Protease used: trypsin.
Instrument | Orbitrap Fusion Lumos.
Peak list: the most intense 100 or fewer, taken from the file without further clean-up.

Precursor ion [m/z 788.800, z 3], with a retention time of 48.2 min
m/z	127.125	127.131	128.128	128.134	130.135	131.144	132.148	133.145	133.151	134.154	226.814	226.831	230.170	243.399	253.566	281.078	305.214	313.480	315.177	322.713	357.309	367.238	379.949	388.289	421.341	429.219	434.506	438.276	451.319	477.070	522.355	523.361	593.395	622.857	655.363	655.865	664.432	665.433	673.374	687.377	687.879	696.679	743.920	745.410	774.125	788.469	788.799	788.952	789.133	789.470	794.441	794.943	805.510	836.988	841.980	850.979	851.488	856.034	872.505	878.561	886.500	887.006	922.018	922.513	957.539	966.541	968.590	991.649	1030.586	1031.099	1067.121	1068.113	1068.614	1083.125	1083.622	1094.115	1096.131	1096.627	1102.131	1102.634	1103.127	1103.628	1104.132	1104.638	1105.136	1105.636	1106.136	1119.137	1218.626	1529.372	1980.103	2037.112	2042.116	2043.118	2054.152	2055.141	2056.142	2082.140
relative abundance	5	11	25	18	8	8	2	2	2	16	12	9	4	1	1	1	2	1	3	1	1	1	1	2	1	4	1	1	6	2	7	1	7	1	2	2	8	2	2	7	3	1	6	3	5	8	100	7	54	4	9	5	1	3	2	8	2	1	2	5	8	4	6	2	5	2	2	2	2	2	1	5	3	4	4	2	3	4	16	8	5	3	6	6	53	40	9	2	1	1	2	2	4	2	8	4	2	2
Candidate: TGRNPQTGK[+304.2071]EITIAAAK[+304.2071]
Conf.: secure, 99%
Elemental formula: C90[13C]14H180N26[15N]4O31; Calculated mass: 2363.3782 Da; Matched intensity: 57%; Backbone bonds with an ion: 12 of 16
Peak assignments: y1 451.319; y2 522.355; y3 593.395; y4 664.432; y6 878.561; y7 991.649; y10(2+) 805.510; y11(2+) 856.034; y13(2+) 968.590; b3 315.177; b4 429.219; b9(2+) 622.857; b10(2+) 687.377; b11(2+) 743.920; b12(2+) 794.441; b13(2+) 850.979; b14(2+) 886.500; b15(2+) 922.018; b16(2+) 957.539; b13-H2O(2+) 841.980; parent(3+) 788.799; tag ion 305.214; reporter ion 127.125; reporter ion 127.131; reporter ion 128.128; reporter ion 128.134; reporter ion 130.135; reporter ion 131.144; reporter ion 132.148; reporter ion 133.145; reporter ion 133.151; reporter ion 134.154; y2 isotope 523.361; y4 isotope 665.433; b10(2+) isotope 687.879; parent(3+) isotope 789.133; parent(3+) 2nd isotope 789.470; b12(2+) isotope 794.943; b13(2+) isotope 851.488; b14(2+) isotope 887.006; b15(2+) isotope 922.513